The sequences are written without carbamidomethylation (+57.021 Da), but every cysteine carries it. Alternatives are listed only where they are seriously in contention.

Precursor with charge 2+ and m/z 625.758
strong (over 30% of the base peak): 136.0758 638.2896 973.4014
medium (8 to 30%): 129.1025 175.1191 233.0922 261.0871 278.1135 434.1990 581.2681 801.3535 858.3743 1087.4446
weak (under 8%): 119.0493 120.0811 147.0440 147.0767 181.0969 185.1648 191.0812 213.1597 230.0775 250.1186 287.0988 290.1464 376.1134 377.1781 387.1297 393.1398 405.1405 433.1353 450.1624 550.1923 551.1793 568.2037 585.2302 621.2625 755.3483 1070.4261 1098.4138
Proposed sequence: YNDGYGFGSDR (prob. 99%)
Modifications: none
Matched intensity: 82%
Residues whose order the peaks leave open: none
Matched peaks: 120.0811 (F immonium), 136.0758 (Y immonium), 175.1191 (y1), 230.0775 (ND internal), 250.1186 (a2), 261.0871 (b2-NH3), 278.1135 (b2), 287.0988 (NDG internal), 290.1464 (y2), 376.1134 (b3-NH3), 377.1781 (y3), 393.1398 (b3), 433.1353 (b4-NH3), 434.1990 (y4), 450.1624 (b4), 581.2681 (y5), 621.2625 (y6-NH3), 638.2896 (y6), 801.3535 (y7), 858.3743 (y8), 973.4014 (y9), 1070.4261 (y10-NH3), 1087.4446 (y10)

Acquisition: The sample was obtained from Homo sapiens. Conditions of this sample: strain: HEK293T; medium: DMEM with 10% fetal calf serum and 2 mM glutamine; method: Q Exactive, HCD, label-free. The data were collected using HCD fragmentation.